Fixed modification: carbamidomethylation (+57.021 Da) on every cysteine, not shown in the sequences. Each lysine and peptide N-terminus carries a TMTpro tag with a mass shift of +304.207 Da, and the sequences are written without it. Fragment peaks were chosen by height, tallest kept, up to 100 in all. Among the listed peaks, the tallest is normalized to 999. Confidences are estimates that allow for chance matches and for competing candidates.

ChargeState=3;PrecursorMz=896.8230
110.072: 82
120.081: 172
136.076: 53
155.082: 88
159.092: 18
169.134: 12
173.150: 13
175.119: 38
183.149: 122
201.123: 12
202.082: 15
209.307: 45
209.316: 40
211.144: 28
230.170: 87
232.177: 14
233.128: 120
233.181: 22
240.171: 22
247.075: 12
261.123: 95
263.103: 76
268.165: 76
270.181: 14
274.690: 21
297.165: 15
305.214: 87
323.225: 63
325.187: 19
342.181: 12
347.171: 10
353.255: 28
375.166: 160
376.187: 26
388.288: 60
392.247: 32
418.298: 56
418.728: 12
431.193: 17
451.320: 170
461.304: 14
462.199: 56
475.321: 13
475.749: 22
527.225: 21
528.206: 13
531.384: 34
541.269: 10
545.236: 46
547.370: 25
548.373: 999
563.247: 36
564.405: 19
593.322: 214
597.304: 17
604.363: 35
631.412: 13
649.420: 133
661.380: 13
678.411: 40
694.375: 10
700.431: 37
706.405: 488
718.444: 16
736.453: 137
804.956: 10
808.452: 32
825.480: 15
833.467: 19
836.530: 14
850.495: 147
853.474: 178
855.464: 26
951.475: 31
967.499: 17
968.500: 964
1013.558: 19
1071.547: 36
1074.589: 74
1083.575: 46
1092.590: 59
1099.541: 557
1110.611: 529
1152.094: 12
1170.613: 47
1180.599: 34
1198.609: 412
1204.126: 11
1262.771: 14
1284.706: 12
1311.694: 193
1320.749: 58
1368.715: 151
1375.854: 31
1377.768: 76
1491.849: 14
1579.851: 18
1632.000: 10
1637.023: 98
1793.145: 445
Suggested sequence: SSNLFDMVLGPLPYNSTPK
Assignment confidence: 99%
Modified residues: only the fixed ones; Calculated monoisotopic mass: 2687.4490 Da; Error: -0.7 ppm; Taxon: Python bivittatus
Ions assigned:
mz,ion
548.373,y2
968.500,b6
1099.541,b7
1110.611,y7
706.405,b4
1198.609,b8
593.322,b3
1311.694,b9
853.474,b5
120.081,immonium F
451.320,y1
375.166,int. PYN
1368.715,b10
850.495,y5
736.453,y4
649.420,y3
183.149,int. PL-CO
233.128,int. PY-CO
261.123,int. PY
155.082,int. GP
305.214,cleaved tag
268.165,int. LGP
263.103,int. FD
1377.768,y10
1092.590,y7-H2O
1320.749,y9
462.199,int. PYNS
136.076,immonium Y
1170.613,a8
678.411,a4
1071.547,a7
563.247,int. PYNST
1180.599,b8-H2O
392.247,b1
951.475,b6-NH3
211.144,int. PL
376.187,int. LFD
274.690,y2++
833.467,y5-NH3
1013.558,y6
718.444,y4-H2O
202.082,int. SN
825.480,a5
270.181,int. VLG
631.412,y3-H2O
247.075,int. DM

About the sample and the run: The sample was taken from Python bivittatus. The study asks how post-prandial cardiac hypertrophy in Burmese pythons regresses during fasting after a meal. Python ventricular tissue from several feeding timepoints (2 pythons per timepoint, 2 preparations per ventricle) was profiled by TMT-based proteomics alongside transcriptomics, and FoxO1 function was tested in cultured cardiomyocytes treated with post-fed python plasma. Recorded for this sample: material: heart ventricle tissue; mixed: pooled feeding timepoints (TMT multiplex). Protease used: trypsin. Acquisition was done on Q Exactive HF-X. Note that fragments of known charge are reported as if singly charged.